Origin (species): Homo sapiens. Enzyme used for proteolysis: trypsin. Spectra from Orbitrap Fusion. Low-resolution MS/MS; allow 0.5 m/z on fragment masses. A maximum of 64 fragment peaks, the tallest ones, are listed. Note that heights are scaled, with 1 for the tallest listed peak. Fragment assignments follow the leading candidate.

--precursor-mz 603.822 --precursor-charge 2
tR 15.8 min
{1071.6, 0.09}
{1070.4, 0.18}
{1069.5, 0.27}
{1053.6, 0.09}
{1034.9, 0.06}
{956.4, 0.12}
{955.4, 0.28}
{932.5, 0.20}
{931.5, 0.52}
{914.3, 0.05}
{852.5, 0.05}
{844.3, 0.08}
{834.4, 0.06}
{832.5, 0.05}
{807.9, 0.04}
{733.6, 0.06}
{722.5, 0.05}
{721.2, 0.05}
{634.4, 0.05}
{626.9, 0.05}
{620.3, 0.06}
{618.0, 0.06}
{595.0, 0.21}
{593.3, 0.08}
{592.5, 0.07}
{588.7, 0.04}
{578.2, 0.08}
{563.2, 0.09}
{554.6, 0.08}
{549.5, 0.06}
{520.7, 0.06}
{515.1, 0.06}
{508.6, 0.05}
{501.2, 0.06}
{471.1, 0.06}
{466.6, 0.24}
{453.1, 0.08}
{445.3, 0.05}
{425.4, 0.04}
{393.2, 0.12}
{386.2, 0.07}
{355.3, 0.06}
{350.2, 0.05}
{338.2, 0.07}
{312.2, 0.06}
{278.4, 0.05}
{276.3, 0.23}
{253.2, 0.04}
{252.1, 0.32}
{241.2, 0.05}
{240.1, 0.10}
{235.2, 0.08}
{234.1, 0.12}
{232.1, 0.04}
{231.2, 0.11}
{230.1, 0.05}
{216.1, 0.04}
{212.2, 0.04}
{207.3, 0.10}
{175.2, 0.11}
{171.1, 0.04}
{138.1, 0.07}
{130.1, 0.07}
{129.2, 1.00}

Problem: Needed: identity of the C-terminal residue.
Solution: Lysine, written K.

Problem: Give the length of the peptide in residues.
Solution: 10 residues.

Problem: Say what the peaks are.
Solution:
m/z 276.3: y2+
m/z 501.2: y4+
m/z 393.2: y7++
m/z 1069.5: y9+
m/z 834.4: b7+
m/z 931.5: b8+
m/z 129.2: y1-H2O+
m/z 466.6: y8++ or b8++
m/z 595.0: parent-H2O++
m/z 1070.4: y9+ isotope

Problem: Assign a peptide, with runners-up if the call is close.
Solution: HHFGINKPEK, probability 0.99

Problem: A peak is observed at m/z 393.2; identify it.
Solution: m/z 393.2 is identified as y7++, representing the last 7 residues (GINKPEK), charge 2+.

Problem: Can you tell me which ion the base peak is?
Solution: It is y1-H2O+ at m/z 129.2: the last residue (K), charge 1+ after loss of water.

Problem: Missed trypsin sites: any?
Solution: No missed cleavages.